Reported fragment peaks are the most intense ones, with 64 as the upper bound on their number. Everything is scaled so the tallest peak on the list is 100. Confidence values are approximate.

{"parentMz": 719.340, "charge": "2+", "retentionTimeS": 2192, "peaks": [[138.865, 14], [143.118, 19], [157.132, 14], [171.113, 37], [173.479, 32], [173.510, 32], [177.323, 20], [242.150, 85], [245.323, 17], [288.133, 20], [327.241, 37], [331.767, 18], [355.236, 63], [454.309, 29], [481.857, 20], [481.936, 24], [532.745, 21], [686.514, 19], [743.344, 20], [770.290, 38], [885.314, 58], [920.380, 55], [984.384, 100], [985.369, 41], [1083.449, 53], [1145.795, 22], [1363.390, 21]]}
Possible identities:
* VAALVVDNGSGM[Oxidation]C[Carboxymethyl]K (confidence 90%)
Mods: oxidation on M12 and carboxymethylation on C13
Calculated mass: 1436.6640 Da
Intensity explained: 62%
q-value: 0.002
Termini: one end was not made by the enzyme
Order not shown by the fragments: V1-A2, N8-K14
Explained peaks:
770.290 → y7
885.314 → y8
984.384 → y9
1083.449 → y10
171.113 → b2
242.150 → b3
355.236 → b4
454.309 → b5
920.380 → y9-CH4SO
143.118 → a2
327.241 → a4

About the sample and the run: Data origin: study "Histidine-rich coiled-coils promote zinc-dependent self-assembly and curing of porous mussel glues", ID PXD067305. Organism: Mytilus edulis. The proteins had been digested by trypsin. What were the spectra measured on? Orbitrap Fusion.